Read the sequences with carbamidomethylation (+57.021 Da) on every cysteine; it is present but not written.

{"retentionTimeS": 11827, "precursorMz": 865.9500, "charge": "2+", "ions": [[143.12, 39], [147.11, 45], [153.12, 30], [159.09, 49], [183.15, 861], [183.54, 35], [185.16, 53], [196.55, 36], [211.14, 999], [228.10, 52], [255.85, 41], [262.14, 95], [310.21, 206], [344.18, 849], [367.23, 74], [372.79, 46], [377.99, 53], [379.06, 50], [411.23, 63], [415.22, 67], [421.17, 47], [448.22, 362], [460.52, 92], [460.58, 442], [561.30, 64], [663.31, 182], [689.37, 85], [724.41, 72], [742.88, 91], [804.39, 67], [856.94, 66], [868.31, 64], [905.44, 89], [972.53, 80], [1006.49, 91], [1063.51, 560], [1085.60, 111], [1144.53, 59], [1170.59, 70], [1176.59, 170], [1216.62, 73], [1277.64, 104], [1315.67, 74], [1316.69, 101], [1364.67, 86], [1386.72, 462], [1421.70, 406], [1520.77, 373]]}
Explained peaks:
| m/z | ion |
|---|---|
| 147.11 | y1 +K |
| 262.14 | y2 +D |
| 448.22 | y3 +W |
| 561.30 | y4 +I |
| 689.37 | y5 +Q |
| 905.44 | y7 +SE |
| 1006.49 | y8 +T |
| 1063.51 | y9 +G |
| 1176.59 | y10 +L |
| 1277.64 | y11 +T |
| 1364.67 | y12 +S |
| 1421.70 | y13 +G |
| 1520.77 | y14 +V |
| 211.14 | b2 +PL |
| 310.21 | b3 +V |
| 367.23 | b4 +G |
| 1170.59 | b12 |
| 183.15 | a2 |
| 856.94 | precursor-H2O++ |
| 159.09 | imm(W) |
Candidate: PLVGSTLGTSEQIWDK
Confidence: 99%
PTMs: none | Calculated mass: 1729.8887 Da | Precursor error: -1.9 ppm | Intensity explained: 59% | Source protein: Dehydrogenase/reductase SDR family member 2, mitochondrial (DHRS2, Q13268) | Location: 125-140 | Protein's organism: Homo sapiens | Precursor neutral mass: 1729.885 Da | Residues whose order the peaks leave open: P1-L2, S10-E11

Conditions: Species sampled: Homo sapiens. Sample details: strain: U2OS; material: whole cell lysate; method: SILAC (light vs heavy arginine), Q Exactive Top10 DDA. Fragmentation was carried out by HCD.